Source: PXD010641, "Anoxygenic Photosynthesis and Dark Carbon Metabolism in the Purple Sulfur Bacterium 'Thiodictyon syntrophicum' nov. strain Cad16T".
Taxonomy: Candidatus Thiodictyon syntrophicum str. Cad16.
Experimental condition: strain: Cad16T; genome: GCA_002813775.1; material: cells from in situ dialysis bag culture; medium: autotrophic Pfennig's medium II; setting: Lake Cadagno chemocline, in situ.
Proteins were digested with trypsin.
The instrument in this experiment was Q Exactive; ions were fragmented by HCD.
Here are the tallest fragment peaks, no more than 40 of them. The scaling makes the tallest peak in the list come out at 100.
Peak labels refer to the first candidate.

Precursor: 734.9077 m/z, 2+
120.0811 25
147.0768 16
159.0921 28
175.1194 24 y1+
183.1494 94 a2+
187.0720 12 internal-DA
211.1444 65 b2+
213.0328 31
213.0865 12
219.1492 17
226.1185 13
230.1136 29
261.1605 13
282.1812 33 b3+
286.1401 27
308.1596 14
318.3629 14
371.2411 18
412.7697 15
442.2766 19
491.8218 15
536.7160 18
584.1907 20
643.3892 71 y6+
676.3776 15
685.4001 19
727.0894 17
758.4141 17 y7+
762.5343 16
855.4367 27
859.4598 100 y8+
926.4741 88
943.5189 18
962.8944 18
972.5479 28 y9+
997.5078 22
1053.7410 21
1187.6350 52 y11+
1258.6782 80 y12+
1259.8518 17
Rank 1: PLASQLTDAGILNR (near certain, 99%)
Calculated mass: 1467.8045 Da
Mass error: -2.5 ppm
Intensity explained: 48%
Bonds covered: 7 of 13
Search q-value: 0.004
Source protein: Peptide-N(4)-(N-acetyl-beta-glucosaminyl)asparagine amidase (THSYN_10860, A0A2K8U758)
Location: 2423-2436
Protein's organism: Candidatus Thiodictyon
Residues the ladder does not order: P1-L2, S4-Q5, A9-N13